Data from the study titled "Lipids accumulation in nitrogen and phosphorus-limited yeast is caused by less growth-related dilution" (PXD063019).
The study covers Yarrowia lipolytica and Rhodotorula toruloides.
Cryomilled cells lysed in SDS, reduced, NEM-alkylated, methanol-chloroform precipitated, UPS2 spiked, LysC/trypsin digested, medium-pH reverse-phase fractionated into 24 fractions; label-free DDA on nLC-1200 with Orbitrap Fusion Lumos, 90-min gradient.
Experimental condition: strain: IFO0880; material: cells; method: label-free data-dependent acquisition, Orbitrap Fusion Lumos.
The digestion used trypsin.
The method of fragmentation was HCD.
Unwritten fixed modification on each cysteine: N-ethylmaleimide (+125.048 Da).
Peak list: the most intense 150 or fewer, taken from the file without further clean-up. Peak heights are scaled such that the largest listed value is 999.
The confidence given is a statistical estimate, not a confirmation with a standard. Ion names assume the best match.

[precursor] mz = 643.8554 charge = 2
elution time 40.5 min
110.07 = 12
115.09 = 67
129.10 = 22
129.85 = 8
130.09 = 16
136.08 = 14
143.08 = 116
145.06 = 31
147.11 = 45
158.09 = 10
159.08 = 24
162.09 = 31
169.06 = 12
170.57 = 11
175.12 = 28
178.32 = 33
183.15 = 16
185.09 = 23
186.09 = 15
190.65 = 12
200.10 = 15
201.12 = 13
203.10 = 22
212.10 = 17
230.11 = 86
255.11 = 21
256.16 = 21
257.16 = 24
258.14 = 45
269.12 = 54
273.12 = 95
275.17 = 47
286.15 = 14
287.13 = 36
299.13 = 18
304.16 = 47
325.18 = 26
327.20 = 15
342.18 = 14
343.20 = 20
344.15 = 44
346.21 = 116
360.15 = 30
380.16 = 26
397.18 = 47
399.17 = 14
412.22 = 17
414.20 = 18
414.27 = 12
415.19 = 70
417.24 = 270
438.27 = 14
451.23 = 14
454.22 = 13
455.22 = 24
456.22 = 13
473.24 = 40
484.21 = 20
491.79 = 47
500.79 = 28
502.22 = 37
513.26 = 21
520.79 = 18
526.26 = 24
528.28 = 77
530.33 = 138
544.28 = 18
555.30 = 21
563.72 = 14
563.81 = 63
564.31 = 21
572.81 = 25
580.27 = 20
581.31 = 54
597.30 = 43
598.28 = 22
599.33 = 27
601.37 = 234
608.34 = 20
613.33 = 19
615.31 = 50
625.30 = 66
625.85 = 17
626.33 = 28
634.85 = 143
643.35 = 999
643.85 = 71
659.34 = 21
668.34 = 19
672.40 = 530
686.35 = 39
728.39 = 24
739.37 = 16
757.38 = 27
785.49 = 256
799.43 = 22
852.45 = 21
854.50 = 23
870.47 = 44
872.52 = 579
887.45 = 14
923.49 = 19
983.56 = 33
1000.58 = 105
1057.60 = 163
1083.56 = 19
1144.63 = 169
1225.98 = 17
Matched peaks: 147.11 = y1, 275.17 = y2, 346.21 = y3, 417.24 = y4, 530.33 = y5, 601.37 = y6, 672.40 = y7, 785.49 = y8, 872.52 = y9, 1000.58 = y10, 500.79 = y10++, 1057.60 = y11, 1144.63 = y12, 572.81 = y12++, 608.34 = y13++, 143.08 = b2, 230.11 = b3, 287.13 = b4, 415.19 = b5, 502.22 = b6, 615.31 = b7, 686.35 = b8, 757.38 = b9, 870.47 = b10, 129.10 = y1-H2O, 130.09 = y1-NH3, 257.16 = y2-H2O, 258.14 = y2-NH3, 854.50 = y9-H2O, 983.56 = y10-NH3, 491.79 = y10-H2O++, 520.79 = y11-NH3++, 563.81 = y12-H2O++, 599.33 = y13-H2O++, 212.10 = b3-H2O, 269.12 = b4-H2O, 397.18 = b5-H2O, 484.21 = b6-H2O, 597.30 = b7-H2O, 598.28 = b7-NH3, 668.34 = b8-H2O, 739.37 = b9-H2O, 852.45 = b10-H2O, 923.49 = b11-H2O, 115.09 = a2, 634.85 = prec-H2O++, 145.06 = internal-SG, 158.09 = internal-GQ-CO, 159.08 = internal-AS, 186.09 = internal-GQ, 200.10 = internal-AQ, 201.12 = internal-SL, 255.11 = internal-SGQ-H2O, 256.16 = internal-LAA, 273.12 = internal-SGQ, 327.20 = internal-AAIA, 343.20 = internal-SLAA, 344.15 = internal-ASGQ, 360.15 = internal-SGQS, 564.31 = y12-H2O++ isotope
Suggested sequence: AASGQSLAAIAAQK (prob. 0.99)
Monoisotopic mass: 1285.6990 Da
Bonds covered: 13 of 13
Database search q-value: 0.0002